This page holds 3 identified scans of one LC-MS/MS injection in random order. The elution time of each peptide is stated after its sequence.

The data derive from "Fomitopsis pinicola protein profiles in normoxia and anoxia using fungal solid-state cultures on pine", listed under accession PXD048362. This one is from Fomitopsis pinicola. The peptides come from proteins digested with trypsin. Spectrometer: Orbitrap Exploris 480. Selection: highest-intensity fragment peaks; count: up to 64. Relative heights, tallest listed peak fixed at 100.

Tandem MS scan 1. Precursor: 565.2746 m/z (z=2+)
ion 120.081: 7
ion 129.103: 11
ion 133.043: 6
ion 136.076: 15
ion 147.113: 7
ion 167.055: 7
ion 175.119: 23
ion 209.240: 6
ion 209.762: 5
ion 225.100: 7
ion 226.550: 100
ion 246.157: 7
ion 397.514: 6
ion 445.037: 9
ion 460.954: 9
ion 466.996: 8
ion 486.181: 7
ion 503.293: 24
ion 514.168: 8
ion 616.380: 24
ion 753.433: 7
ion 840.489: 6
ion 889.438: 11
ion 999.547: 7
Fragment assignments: 175.119 -> y1 +R, 246.157 -> y2 +A, 503.293 -> y5 +SGI, 616.380 -> y6 +I, 753.433 -> y7 +H, 514.168 -> b4, 133.043 -> imm. C(cam)
Shortlist:
  (ac)-SC(cam)SHISGIAR 0.99
Eluted at 24.2 min

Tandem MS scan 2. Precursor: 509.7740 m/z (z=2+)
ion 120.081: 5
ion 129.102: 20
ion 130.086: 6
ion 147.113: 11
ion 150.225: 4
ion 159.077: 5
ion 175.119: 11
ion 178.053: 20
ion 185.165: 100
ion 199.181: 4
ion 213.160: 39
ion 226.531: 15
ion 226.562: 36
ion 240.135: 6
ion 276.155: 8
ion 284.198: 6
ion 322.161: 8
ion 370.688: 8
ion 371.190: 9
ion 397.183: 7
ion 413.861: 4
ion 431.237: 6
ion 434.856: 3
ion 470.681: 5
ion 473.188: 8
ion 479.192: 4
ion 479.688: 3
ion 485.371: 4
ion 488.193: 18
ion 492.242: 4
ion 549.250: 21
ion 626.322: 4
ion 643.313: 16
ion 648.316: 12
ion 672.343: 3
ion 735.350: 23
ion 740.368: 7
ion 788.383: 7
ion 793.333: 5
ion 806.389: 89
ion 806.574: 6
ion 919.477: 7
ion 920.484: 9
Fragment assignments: 147.113 -> y1 +K, 276.155 -> y2 +E, 549.250 -> y5 +GSE, 648.316 -> y6 +V, 735.350 -> y7 +S, 806.389 -> y8 +A, 919.477 -> y9 +I, 213.160 -> b2 +VI, 284.198 -> b3 +A, 129.102 -> y1-H2O, 130.086 -> y1-NH3, 788.383 -> y8-H2O, 185.165 -> a2, 159.077 -> internal-AS
Shortlist:
  VIASVGSEEK 0.99
Eluted at 18.3 min

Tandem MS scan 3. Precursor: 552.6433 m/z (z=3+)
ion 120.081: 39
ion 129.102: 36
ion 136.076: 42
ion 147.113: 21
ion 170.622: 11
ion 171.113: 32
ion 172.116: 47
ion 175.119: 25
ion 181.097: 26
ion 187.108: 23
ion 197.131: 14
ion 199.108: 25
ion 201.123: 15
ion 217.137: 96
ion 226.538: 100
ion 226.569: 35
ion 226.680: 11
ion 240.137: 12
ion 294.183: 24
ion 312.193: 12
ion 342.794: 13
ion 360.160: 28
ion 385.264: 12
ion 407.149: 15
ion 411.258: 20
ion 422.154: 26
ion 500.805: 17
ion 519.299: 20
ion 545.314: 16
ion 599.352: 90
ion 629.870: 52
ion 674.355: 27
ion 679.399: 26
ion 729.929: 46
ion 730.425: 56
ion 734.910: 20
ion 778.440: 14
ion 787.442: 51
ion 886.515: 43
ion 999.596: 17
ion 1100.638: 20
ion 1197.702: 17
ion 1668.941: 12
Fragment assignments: 175.119 -> y1 +R, 545.314 -> y4 +KQN, 674.355 -> y5 +E, 787.442 -> y6 +I, 886.515 -> y7 +V, 999.596 -> y8 +L, 1100.638 -> y9 +T, 1197.702 -> y10 +P, 599.352 -> y10++, 360.160 -> b3 +MLD, 217.137 -> a2, 294.183 -> internal-PTL-H2O, 312.193 -> internal-PTL, 411.258 -> internal-VPTL
Shortlist:
  MLDVPTLVIEKQNR 0.99
Eluted at 62.0 min